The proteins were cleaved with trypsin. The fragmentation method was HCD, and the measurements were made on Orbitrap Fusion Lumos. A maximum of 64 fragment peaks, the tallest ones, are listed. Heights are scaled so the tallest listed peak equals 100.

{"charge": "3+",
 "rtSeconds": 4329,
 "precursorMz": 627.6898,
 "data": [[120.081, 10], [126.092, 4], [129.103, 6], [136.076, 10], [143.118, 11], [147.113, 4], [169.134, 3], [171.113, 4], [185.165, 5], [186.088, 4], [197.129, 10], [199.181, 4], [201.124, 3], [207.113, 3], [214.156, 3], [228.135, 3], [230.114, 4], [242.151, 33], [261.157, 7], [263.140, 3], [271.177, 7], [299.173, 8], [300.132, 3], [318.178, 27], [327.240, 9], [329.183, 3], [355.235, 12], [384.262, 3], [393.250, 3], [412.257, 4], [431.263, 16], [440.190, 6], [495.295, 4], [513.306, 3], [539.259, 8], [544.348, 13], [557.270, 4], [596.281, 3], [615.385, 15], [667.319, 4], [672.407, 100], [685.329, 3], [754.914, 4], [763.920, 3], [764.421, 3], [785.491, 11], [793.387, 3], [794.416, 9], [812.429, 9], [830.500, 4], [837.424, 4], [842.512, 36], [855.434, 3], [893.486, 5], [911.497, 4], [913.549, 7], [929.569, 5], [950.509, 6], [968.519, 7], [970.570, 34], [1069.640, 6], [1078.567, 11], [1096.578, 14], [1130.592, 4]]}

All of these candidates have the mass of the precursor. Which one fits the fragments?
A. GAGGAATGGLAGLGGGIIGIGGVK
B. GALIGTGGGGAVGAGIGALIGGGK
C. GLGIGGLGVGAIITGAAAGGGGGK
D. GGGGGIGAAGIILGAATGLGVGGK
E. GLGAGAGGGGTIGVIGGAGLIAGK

Choose B, GALIGTGGGGAVGAGIGALIGGGK. Matched ions (b and y): 2 for A, 22 for B, 5 for C, 2 for D and 4 for E.

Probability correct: 0.99
Labelled peaks: y8 at 672.407; y10 at 842.512; y12 at 970.570; b3 at 242.151; y4 at 318.178; y5 at 431.263; y7 at 615.385; b15 at 1096.578; y6 at 544.348; b4 at 355.235; int IG-CO at 143.118; y9 at 785.491; b15-H2O at 1078.567; b11 at 812.429; b11-H2O at 794.416; a4 at 327.240; int AVGA at 299.173; b13 at 968.519; y11 at 913.549; y3 at 261.157; y1-H2O at 129.103; y13 at 1069.640; b13-H2O at 950.509; b12-H2O at 893.486; b12 at 911.497; b5 at 412.257; y20-H2O++ at 754.914; y1 at 147.113; int GGA at 186.088; int IG at 171.113; b6-H2O at 495.295; y20++ M+1 at 764.421; int GAV at 228.135; y9++ at 393.250; y20++ at 763.920; a3 at 214.156; a5 at 384.262; b6 at 513.306; int IGTG at 329.183